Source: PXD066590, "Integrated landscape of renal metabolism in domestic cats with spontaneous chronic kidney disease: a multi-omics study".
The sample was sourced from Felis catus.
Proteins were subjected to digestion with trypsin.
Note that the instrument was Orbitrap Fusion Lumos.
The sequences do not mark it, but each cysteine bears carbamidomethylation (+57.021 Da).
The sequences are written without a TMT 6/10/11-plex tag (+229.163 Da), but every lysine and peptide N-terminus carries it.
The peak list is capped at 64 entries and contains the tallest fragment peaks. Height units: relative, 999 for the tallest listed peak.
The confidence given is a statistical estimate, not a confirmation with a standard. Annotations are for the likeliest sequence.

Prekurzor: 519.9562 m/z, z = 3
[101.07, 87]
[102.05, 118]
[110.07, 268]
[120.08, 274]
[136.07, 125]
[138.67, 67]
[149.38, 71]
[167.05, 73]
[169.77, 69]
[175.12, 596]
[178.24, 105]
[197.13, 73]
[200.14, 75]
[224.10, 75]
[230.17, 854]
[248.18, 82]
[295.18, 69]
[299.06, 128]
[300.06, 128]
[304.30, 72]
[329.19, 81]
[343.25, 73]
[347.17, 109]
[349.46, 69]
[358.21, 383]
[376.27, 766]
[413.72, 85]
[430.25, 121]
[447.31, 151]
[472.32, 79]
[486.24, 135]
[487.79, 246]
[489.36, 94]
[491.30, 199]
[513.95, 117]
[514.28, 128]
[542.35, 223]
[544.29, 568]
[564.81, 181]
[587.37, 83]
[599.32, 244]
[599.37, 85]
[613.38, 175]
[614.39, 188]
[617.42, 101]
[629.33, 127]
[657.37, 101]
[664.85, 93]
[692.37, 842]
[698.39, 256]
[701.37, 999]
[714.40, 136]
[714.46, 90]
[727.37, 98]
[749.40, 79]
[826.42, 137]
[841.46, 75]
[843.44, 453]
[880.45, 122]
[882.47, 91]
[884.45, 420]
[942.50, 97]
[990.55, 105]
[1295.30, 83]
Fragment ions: 175.12 -> y(1)+ +R, 347.17 -> y(3)+ +GD, 358.21 -> y(6)++ +VLR, 564.81 -> y(10)++, 629.33 -> y(11)++ +E, 430.25 -> b(2)+ +AE, 544.29 -> b(3)+ +N, 657.37 -> b(4)+ +L, 714.40 -> b(5)+ +G, 843.44 -> b(6)+ +E, 942.50 -> b(7)+ +V, 692.37 -> b(11)++, 486.24 -> y(4)-NH3+, 599.32 -> y(5)-NH3+, 698.39 -> y(6)-NH3+, 884.45 -> y(8)-NH3+, 513.95 -> p-H2O+++, 514.28 -> p-NH3+++, 102.05 -> imm. E, 230.17 -> tag ion
Best match: AENLGEVLRGDR (confidence 99%)
Modifications: only the fixed ones
Elemental formula: C62[13C]4H113N20[15N]O22
Theoretical neutral mass: 1556.8474 Da
Precursor error: -0.4 ppm
Explained intensity: 48%
Source protein: Transmembrane 9 superfamily member (TM9SF4, A0ABI7ZKG9)
Residues: 173-184
Measured neutral mass: 1556.847 Da
Order not shown by the fragments: L8-R9, G10-D11